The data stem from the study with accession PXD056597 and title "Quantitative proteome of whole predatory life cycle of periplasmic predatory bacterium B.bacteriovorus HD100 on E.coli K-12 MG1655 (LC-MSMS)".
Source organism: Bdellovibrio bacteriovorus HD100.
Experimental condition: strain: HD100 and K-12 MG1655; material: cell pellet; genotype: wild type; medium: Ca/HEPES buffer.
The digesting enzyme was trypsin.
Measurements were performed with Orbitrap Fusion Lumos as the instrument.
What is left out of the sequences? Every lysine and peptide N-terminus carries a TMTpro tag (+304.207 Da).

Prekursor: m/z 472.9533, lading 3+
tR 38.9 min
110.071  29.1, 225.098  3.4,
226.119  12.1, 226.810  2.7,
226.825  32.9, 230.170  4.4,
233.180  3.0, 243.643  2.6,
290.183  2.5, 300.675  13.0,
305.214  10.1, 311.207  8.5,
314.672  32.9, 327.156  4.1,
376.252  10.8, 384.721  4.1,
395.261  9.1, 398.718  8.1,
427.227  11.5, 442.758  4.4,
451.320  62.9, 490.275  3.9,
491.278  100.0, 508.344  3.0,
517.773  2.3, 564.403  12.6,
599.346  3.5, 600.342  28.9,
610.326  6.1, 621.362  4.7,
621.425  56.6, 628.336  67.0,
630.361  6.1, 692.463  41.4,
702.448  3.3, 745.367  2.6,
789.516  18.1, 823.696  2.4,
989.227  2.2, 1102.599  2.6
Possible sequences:
1) ADHPAGIK (prob. 99%)
PTMs: only the fixed ones; Matched intensity: 81%; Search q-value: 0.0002; Source protein: Ribosomal RNA small subunit methyltransferase E (Bd3271, Q6MI96); Residues: 190-197; Taxon: Bdellovibrio bacteriovorus; Measured neutral mass: 1415.838 Da; Residues whose order the peaks leave open: none
Peak labels: 110.071 -> imm(H) | 226.119 -> int PAG | 305.214 -> whole tag | 314.672 -> b3 2+ | 376.252 -> b1 | 395.261 -> y5 2+ | 398.718 -> b5 2+ | 427.227 -> b6 2+ | 451.320 -> y1 | 491.278 -> b2 | 564.403 -> y2 | 600.342 -> a3 | 610.326 -> b3-H2O | 621.425 -> y3 | 628.336 -> b3 | 692.463 -> y4 | 789.516 -> y5